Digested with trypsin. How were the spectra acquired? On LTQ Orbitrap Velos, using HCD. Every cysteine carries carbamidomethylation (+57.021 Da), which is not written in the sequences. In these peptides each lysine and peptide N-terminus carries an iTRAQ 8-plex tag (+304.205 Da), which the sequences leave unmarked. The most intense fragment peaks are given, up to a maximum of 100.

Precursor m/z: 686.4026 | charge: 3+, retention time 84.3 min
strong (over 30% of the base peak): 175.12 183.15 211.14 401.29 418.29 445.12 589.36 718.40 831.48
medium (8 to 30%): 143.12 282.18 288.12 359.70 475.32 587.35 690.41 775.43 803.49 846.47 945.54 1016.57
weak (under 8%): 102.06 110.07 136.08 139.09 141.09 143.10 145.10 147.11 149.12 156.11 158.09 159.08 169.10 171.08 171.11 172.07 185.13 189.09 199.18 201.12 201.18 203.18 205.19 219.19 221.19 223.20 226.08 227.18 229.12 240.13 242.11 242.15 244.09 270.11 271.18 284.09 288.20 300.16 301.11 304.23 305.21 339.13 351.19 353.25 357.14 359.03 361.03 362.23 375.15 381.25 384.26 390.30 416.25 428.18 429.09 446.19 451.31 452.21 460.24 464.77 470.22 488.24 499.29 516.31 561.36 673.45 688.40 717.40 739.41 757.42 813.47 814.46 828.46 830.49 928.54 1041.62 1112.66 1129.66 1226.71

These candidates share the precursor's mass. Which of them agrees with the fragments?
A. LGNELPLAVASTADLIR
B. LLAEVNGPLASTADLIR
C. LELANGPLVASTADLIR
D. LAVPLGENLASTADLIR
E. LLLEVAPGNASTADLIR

Pick A, LGNELPLAVASTADLIR. The matched b and y ions number 20 for A, 9 for B, 11 for C, 9 for D and 9 for E.

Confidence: confident
Fragment matches:
- 102.06: Imm-E
- 143.12: internal AV-CO
- 158.09: y1-NH3
- 159.08: internal AS
- 171.08: internal ST-H2O
- 171.11: internal AV
- 172.07: internal GN
- 175.12: y1
- 183.15: internal LP-CO
- 185.13: internal LA
- 189.09: internal ST
- 199.18: internal LI-CO
- 201.12: internal DL-CO
- 211.14: internal LP
- 226.08: internal NE-H2O
- 227.18: internal LI
- 229.12: internal DL
- 242.15: internal AVA
- 244.09: internal NE
- 270.11: internal TAD-H2O
- 271.18: y2-NH3
- 282.18: internal PLA
- 288.12: internal TAD
- 288.20: y2
- 300.16: internal ADL
- 301.11: internal GNE
- 305.21: whole tag
- 375.15: internal STAD
- 381.25: internal PLAV
- 384.26: y3-NH3
- 390.30: a1
- 401.29: y3
- 418.29: b1
- 475.32: b2
- 499.29: y4-NH3
- 516.31: y4
- 561.36: a3
- 587.35: y5
- 589.36: b3
- 688.40: y6
- 690.41: a4
- 718.40: b4
- 757.42: y7-H2O
- 775.43: y7
- 803.49: a5
- 813.47: b5-H2O
- 814.46: b5-NH3
- 828.46: y8-H2O
- 831.48: b5
- 846.47: y8
- 928.54: b6
- 945.54: y9
- 1016.57: y10
- 1041.62: b7
- 1112.66: b8
- 1129.66: y11
- 1226.71: y12